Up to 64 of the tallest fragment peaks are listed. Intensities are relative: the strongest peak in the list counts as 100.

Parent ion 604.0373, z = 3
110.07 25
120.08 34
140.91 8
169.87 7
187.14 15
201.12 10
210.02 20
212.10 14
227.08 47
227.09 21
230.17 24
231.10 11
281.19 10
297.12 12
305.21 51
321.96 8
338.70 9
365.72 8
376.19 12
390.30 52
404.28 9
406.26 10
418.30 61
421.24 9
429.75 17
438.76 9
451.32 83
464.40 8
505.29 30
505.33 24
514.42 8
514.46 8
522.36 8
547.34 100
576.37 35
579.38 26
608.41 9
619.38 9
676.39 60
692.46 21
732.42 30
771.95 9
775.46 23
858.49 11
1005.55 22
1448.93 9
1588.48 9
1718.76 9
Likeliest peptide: [TMTpro]-LSNGVTEILQK[TMTpro]
How sure: 0.99
Other candidates: n/a
Molecular formula: C68[13C]14H142N16[15N]4O24
Monoisotopic mass: 1809.0857 Da
Mass error: +2.4 ppm
Matched intensity: 42%
Cleavages seen: 9 of 10
Observed mass: 1809.090 Da
Residues the ladder does not order: T6-E7
Identified fragments:
* 451.32 = y1
* 418.30 = b1
* 676.39 = b4
* 390.30 = a1
* 305.21 = cleaved tag
* 579.38 = y2
* 505.33 = b2
* 775.46 = b5
* 1005.55 = b7
* 692.46 = y3
* 858.49 = b6-H2O
* 619.38 = b3

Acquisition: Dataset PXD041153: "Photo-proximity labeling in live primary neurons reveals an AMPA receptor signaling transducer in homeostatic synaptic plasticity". The sample under study is from Rattus norvegicus. Sample conditions: material: primary neurons. Enzymatic digestion was performed using trypsin. Recorded on Orbitrap Exploris 480. Charge deconvolution was applied to those fragments whose charge was readable.